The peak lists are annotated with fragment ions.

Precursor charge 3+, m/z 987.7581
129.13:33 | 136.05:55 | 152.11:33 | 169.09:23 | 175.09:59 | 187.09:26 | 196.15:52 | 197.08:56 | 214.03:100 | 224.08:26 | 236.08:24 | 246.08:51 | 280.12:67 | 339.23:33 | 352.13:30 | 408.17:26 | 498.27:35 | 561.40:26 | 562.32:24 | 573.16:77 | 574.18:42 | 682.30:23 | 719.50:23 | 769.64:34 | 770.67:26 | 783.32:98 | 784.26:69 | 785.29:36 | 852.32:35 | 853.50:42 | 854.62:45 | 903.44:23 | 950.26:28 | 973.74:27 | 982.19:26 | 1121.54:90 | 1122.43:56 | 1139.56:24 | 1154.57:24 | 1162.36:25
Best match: unidentified
Observed mass: 2960.252 Da

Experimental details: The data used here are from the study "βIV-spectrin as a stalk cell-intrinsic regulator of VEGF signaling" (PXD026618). This sample is of Mus musculus origin. Recorded for this sample: material: endothelial cells; extract: phosphopeptide enrichment, TiO2. Mass spectrometer used: Orbitrap Fusion Lumos. Fragment m/z values are accurate only to about 0.5.